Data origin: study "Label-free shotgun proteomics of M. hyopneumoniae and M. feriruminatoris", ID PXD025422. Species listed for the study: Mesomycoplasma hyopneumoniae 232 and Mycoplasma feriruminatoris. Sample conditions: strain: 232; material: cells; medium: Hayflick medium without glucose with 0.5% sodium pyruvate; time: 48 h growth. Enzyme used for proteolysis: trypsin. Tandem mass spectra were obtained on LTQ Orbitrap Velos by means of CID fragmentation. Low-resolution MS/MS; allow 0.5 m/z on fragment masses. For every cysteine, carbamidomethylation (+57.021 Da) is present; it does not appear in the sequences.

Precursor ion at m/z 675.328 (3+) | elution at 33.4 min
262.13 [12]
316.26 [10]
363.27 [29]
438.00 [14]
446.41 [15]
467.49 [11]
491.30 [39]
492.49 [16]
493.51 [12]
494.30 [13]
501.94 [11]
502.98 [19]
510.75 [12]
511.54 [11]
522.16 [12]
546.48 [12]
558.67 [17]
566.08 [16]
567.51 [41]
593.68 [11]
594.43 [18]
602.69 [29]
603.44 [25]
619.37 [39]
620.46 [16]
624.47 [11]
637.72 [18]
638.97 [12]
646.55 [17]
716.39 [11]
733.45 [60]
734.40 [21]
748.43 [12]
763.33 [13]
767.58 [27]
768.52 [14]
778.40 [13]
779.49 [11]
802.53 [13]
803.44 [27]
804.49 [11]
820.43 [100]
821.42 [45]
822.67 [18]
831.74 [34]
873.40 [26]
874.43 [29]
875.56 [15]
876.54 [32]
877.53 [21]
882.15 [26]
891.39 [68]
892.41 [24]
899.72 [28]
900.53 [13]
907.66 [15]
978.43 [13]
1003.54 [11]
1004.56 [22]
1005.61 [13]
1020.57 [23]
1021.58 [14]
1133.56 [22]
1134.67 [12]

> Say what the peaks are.
y2 +SR	262.13
y3 +T	363.27
y4 +Q	491.30
y5 +Q	619.37
y6 +N	733.45
y7 +S	820.43
y8 +A	891.39
y8²⁺	446.41
y9 +E	1020.57
y9²⁺	510.75
y10²⁺ +A	546.48
y12²⁺ +QG	638.97
y16²⁺	899.72
b6	748.43
b7 +Q	876.54
b8²⁺ +G	467.49
b9 +A	1004.56
b9²⁺	502.98
b10 +E	1133.56
b10²⁺	567.51
b12²⁺ +AS	646.55
b14²⁺ +NQ	767.58
b15²⁺ +Q	831.74
b16²⁺ +T	882.15
y6-NH3	716.39
y7-NH3	803.44
y8-NH3	874.43
y9-NH3	1003.54
y4 13C	492.49
y5 13C	620.46
y6 13C	734.40
y7-NH3 13C	804.49
y7 13C	821.42
y8-NH3 13C	875.56
b7 13C	877.53
y8 13C	892.41
b9 13C	1005.61
y9 13C	1021.58
b10 13C	1134.67

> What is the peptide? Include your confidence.
LIKDDYQGAEASNQQTSR [0.99]

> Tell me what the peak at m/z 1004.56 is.
The ion b9 accounts for m/z 1004.56: the first 9 residues (LIKDDYQGA), charge 1+.

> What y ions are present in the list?
y2, y3, y4, y5, y6, y7, y8, y9, y10, y12 and y16.

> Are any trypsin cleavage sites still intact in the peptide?
1: after K3.